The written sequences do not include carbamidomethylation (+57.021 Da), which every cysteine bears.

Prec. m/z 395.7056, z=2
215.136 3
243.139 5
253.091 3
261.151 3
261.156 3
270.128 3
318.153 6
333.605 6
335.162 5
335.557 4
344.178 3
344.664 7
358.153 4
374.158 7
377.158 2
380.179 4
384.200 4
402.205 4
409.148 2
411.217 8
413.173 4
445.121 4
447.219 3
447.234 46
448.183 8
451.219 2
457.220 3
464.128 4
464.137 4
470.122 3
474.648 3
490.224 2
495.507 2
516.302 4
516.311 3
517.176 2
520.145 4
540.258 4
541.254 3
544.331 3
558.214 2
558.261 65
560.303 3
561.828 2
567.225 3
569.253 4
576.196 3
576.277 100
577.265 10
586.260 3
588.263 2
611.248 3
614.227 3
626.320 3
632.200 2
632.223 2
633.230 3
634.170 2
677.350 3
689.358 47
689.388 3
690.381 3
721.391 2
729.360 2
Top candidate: TIEWGGK - 0.90
PTMs: none
Monoisotopic mass: 789.4021 Da
Precursor error: -6.9 ppm
Explained intensity: 57%
Cleavages seen: 4 of 6
Source protein: Polyribonucleotide nucleotidyltransferase (pnp, Q9AC32)
Location: 8-14
Neutral mass: 789.397 Da
Ion assignments: {"215.136": "b2+", "261.156": "y3+", "344.178": "b3+", "447.234": "y4+", "558.261": "y5-H2O+", "576.277": "y5+", "689.358": "y6+"}

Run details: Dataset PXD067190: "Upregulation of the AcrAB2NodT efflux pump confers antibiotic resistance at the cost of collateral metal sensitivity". Species of origin: Caulobacter vibrioides. The study asks what physiological cost comes from constitutive upregulation of the AcrAB2NodT efflux pump in a Caulobacter vibrioides tipR deletion mutant, which is sensitive to copper and other transition metals. Whole-cell proteomes of exponential-phase cultures, treated with copper for one hour, were analysed by LC-MS/MS. Sample conditions: material: whole cells (total protein fraction). The proteins were cleaved with trypsin. The spectra were recorded on timsTOF Pro.